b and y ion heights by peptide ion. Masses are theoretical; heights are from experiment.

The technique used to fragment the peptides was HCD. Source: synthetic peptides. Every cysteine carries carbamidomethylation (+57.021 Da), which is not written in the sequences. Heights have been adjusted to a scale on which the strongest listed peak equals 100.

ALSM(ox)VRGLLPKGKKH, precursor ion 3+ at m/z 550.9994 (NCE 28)
156.077 : 97 [y1]
185.128 : 14 [b2]
284.172 : 4 [y2]
347.722 : 57 [y6^2]
404.264 : 7 [y7^2]
412.267 : 2 [y3]
422.739 : 6 [b8^2]
469.288 : 14 [y4]
479.281 : 5 [b9^2]
567.367 : 2 [y10^2]
597.383 : 6 [y5]
684.413 : 17 [b13^2]
690.419 : 4 [y12^2]
694.436 : 31 [y6]
733.935 : 70 [y13^2]
748.461 : 100 [b14^2]
807.520 : 3 [y7]
844.471 : 16 [b8]
957.555 : 30 [b9]

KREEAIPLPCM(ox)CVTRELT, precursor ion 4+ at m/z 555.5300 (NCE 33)
120.066 : 57 [y1]
233.150 : 6 [y2]
285.203 : 1 [b2]
307.666 : 9 [b5^2]
345.538 : 3 [b9^3]
364.208 : 46 [b6^2]
398.882 : 3 [b10^3]
412.735 : 59 [b7^2]
414.246 : 2 [b3]
439.724 : 3 [y7^2]
469.277 : 100 [b8^2]
513.241 : 2 [y8^2]
517.803 : 14 [b9^2]
518.293 : 20 [y4]
543.289 : 8 [b4]
597.819 : 18 [b10^2]
614.326 : 25 [b5]
619.341 : 67 [y5]
641.783 : 18 [y10^2]
671.336 : 7 [b11^2]
718.409 : 25 [y6]
727.410 : 42 [b6]
751.352 : 4 [b12^2]
824.462 : 12 [b7]
878.440 : 26 [y7]
937.547 : 20 [b8]
993.982 : 4 [b16^2]
1025.475 : 5 [y8]
1185.506 : 1 [y9]
1282.559 : 2 [y10]

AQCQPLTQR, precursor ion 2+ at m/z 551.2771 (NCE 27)
175.119 : 5 [y1]
200.103 : 41 [b2]
303.178 : 6 [y2]
307.685 : 1 [y5^2]
360.134 : 18 [b3]
404.225 : 11 [y3]
451.729 : 27 [y7^2]
488.192 : 8 [b4]
515.759 : 7 [y8^2]
517.309 : 3 [y4]
614.362 : 100 [y5]
698.329 : 2 [b6]
742.421 : 26 [y6]
902.451 : 83 [y7]

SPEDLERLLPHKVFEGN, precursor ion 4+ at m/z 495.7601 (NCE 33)
133.061 : 100 [y1]
185.092 : 29 [b2]
190.082 : 23 [y2]
314.135 : 4 [b3]
319.125 : 3 [y3]
414.198 : 9 [b7^2]
415.711 : 2 [y7^2]
429.162 : 6 [b4]
429.895 : 1 [b11^3]
464.238 : 11 [y8^2]
466.193 : 3 [y4]
470.740 : 9 [b8^2]
472.593 : 4 [b12^3]
505.616 : 2 [b13^3]
517.960 : 4 [y13^3]
527.282 : 6 [b9^2]
554.638 : 3 [b14^3]
556.302 : 4 [y14^3]
599.316 : 16 [y15^3]
616.660 : 3 [b16^3]
631.667 : 22 [y16^3]
644.338 : 5 [b11^2]
693.357 : 10 [y6]
708.386 : 4 [b12^2]
757.920 : 4 [b13^2]
776.436 : 3 [y13^2]
827.389 : 2 [b7]
830.416 : 4 [y7]
833.949 : 7 [y14^2]
898.471 : 5 [y15^2]
927.468 : 8 [y8]
940.473 : 4 [b8]
1053.557 : 6 [b9]

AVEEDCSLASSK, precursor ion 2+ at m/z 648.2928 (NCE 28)
147.113 : 9 [y1]
171.113 : 84 [b2]
234.145 : 16 [y2]
300.155 : 22 [b3]
321.177 : 40 [y3]
376.684 : 2 [y7^2]
392.214 : 38 [y4]
429.198 : 6 [b4]
434.197 : 6 [y8^2]
505.298 : 12 [y5]
544.225 : 4 [b5]
563.240 : 21 [y10^2]
592.330 : 26 [y6]
612.774 : 9 [y11^2]
704.256 : 2 [b6]
752.361 : 26 [y7]
867.388 : 50 [y8]
996.430 : 64 [y9]
1125.473 : 100 [y10]